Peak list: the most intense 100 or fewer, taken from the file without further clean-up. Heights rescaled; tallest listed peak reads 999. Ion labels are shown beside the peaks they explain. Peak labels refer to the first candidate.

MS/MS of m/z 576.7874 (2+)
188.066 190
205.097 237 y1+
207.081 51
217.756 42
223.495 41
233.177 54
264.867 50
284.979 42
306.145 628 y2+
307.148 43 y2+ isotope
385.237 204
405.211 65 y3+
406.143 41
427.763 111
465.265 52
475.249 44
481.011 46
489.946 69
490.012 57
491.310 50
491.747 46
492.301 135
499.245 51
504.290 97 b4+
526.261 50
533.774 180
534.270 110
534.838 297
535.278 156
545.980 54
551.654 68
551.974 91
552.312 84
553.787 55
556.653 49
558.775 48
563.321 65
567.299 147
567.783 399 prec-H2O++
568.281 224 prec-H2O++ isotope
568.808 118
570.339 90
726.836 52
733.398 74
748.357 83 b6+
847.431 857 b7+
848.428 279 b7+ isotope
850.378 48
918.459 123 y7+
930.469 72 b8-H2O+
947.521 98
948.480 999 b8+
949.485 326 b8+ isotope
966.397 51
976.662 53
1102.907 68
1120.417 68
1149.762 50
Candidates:
* SFIRDEVTW, firm, 99%
Theoretical neutral mass: 1151.5611 Da
Error: -0.8 ppm
From protein: Nck-associated protein 1-like (NCKAP1L, P55160)
Protein positions: 374-382

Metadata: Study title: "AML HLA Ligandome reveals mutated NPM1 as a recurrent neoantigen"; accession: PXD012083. The origin of the sample is Homo sapiens. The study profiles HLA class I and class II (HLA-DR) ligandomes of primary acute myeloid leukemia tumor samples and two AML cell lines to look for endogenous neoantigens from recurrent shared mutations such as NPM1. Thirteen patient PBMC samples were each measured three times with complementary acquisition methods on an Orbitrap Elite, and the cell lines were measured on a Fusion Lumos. Undigested sample; no protease applied. Dissociation method: CID.